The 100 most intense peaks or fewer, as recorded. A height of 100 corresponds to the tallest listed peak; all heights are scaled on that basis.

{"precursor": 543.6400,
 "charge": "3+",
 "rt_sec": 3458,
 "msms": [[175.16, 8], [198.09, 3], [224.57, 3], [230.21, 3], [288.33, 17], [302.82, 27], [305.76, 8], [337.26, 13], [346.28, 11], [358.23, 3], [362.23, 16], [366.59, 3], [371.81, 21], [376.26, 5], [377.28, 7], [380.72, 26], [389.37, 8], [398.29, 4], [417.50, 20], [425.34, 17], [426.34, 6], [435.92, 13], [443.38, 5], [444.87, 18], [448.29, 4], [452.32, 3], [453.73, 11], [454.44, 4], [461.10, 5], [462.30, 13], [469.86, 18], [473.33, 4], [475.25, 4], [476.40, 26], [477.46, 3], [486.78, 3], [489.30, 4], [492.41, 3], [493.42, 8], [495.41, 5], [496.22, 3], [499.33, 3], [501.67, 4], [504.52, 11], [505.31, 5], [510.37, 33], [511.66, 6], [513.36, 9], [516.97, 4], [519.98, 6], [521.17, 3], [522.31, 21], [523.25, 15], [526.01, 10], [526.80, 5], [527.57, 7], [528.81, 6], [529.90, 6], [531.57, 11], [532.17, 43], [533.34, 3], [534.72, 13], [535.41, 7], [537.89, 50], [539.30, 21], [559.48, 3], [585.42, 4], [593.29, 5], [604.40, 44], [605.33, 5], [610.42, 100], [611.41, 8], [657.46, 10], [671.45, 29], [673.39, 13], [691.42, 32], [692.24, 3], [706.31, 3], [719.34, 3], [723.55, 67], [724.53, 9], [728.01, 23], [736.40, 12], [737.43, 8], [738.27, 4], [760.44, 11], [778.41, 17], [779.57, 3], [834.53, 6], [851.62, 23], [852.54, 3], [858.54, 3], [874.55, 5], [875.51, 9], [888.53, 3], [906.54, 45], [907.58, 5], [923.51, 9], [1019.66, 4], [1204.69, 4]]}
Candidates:
- [+229.1629]-FVQSSQLANHIR, probability 99%
PTMs: a TMT 6/10/11-plex tag on the N-terminus
Chemical formula: C69[13C]4H118N21[15N]O20
Theoretical neutral mass: 1627.8997 Da
Mass error: -1.0 ppm
Bonds covered: 11 of 11
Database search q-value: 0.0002
Source protein: Zinc finger and BTB domain-containing protein 17 (ZBTB17, Q13105)
Location: 567-578
Residues the ladder does not order: none
What each peak is: 175.16 y(1); 288.33 y(2); 305.76 y(5) 2+; 346.28 b(4) 2+; 362.23 y(6) 2+; 377.28 b(1); 425.34 y(3); 444.87 b(6)-H2O 2+; 448.29 a(2); 453.73 b(6) 2+; 469.86 y(8) 2+; 476.40 b(2); 477.46 b(2) M+1; 504.52 y(9)-H2O 2+; 510.37 b(7) 2+; 513.36 y(9) 2+; 522.31 y(4)-NH3; 537.89 parent-H2O 3+; 539.30 y(4); 604.40 b(3); 605.33 b(3) M+1; 610.42 y(5); 611.41 y(5) M+1; 671.45 b(10) 2+; 673.39 b(4)-H2O; 691.42 b(4); 692.24 b(4) M+1; 723.55 y(6); 724.53 y(6) M+1; 728.01 b(11) 2+; 760.44 b(5)-H2O; 778.41 b(5); 779.57 b(5) M+1; 834.53 y(7)-NH3; 851.62 y(7); 852.54 y(7) M+1; 888.53 b(6)-H2O; 906.54 b(6); 907.58 b(6) M+1; 1019.66 b(7); 1204.69 b(9)

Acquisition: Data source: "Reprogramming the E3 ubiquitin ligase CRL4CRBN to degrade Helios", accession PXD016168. This sample is of Homo sapiens origin. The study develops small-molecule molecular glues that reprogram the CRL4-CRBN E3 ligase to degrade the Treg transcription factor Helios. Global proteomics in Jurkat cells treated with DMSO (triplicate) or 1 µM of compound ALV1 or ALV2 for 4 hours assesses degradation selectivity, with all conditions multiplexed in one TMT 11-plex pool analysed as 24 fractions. Sample conditions: run type: fraction series; strain: Jurkat; material: cells; health: T-cell acute lymphoblastic leukemia cell line; time: 4 hours; tmt channels: vehicle (DMSO) x3, ALV1 1 µM, ALV2 1 µM; fraction: 24. Proteins were proteolysed with trypsin. The fragmentation method was CID, and the measurements were made on Orbitrap Fusion Lumos. Expect fragment mass errors of up to 0.5 m/z.